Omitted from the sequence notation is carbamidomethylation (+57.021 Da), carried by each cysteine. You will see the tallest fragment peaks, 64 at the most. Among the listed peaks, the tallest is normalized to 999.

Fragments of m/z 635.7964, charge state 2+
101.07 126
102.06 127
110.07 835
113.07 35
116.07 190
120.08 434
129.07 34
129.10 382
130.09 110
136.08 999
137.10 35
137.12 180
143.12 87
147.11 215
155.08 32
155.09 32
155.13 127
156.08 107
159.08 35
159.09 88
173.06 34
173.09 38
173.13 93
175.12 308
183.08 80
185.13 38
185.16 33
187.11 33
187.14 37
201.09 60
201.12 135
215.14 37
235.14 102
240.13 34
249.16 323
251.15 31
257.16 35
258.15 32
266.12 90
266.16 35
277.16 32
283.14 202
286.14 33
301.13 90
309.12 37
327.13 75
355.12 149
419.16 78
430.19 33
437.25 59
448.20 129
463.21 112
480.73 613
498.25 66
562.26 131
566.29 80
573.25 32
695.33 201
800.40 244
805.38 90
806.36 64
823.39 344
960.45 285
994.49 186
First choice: FYHQEEYVR
Chance of being right: 99%
Runners-up: n/a
Monoisotopic mass: 1269.5778 Da; Precursor mass error: +0.3 ppm; Backbone bonds with an ion: 7 of 8; Neutral mass: 1269.578 Da; Residues the ladder does not order: Y7-V8
Matched peaks:
m/z 101.07: immonium Q
m/z 102.06: immonium E
m/z 110.07: immonium H
m/z 120.08: immonium F
m/z 136.08: immonium Y
m/z 175.12: y1
m/z 257.16: y2-NH3
m/z 266.12: int HQ
m/z 283.14: a2
m/z 301.13: int YH
m/z 430.19: b3-H2O
m/z 437.25: y3
m/z 448.20: b3
m/z 480.73: y7++
m/z 562.26: y8++
m/z 566.29: y4
m/z 695.33: y5
m/z 805.38: y6-H2O
m/z 806.36: y6-NH3
m/z 823.39: y6
m/z 960.45: y7

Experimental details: The material is from Homo sapiens. The sample: material: prostate tissue, formalin-fixed paraffin-embedded; method: Super-SILAC spike-in standard, SAX fractionation, Q Exactive; extract: whole cell protein extract, FASP digest. How were the ions fragmented? By HCD.